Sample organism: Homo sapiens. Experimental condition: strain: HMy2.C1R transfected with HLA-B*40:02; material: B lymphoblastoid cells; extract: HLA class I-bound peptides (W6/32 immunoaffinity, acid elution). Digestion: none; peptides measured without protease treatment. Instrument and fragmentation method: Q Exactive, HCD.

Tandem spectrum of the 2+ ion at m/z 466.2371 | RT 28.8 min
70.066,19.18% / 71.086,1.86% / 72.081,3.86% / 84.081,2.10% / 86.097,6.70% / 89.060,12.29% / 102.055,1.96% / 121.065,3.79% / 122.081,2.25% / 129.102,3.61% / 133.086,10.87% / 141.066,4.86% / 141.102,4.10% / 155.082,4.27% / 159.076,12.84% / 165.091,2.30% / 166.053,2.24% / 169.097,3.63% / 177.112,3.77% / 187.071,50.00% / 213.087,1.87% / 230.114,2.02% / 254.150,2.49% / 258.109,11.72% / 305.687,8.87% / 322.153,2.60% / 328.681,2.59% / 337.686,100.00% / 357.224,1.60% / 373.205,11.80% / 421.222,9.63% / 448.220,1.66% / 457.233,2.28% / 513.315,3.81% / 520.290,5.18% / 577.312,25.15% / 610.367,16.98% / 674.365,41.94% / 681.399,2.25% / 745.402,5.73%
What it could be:
* GEAPGVVRM(ox)	99%
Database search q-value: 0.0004
Neutral mass: 930.460 Da
Stretches of unproven order: G1-E2
Assignments: 70.066 is imm. P | 72.081 is imm. V | 102.055 is imm. E | 141.102 is int AP-CO | 155.082 is int PG | 159.076 is a2 | 166.053 is y1 | 169.097 is int AP | 187.071 is b2 | 230.114 is a3 | 254.150 is int PGV | 258.109 is b3 | 305.687 is y6-CH4SO^2 | 322.153 is y2 | 337.686 is y6^2 | 357.224 is y3-CH4SO | 373.205 is y7^2 | 421.222 is y3 | 457.233 is precursor-H2O^2 | 513.315 is y5-CH4SO | 520.290 is y4 | 577.312 is y5 | 610.367 is y6-CH4SO | 674.365 is y6 | 681.399 is y7-CH4SO | 745.402 is y7